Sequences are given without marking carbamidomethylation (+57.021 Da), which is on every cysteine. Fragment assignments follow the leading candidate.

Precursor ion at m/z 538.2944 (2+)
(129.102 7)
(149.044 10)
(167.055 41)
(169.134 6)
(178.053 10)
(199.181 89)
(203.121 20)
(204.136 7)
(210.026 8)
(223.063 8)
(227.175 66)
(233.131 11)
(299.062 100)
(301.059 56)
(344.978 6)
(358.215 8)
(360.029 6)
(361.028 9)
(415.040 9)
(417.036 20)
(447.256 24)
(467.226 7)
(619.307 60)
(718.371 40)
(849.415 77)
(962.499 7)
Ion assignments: 129.102 y1-H2O; 199.181 a2; 204.136 y2; 227.175 b2; 358.215 b3; 447.256 y5; 619.307 y7; 718.371 y8; 849.415 y9; 962.499 y10
Proposed sequence: ILMVGDSGVGK
Est. probability: 99%
Calculated mass: 1074.5743 Da
Precursor mass error: -0.1 ppm
Precursor neutral mass: 1074.574 Da
Residues whose order the peaks leave open: G5-D6, S7-V9, G10-K11

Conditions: Digestion: trypsin. Measurements were performed with Q Exactive Plus as the instrument.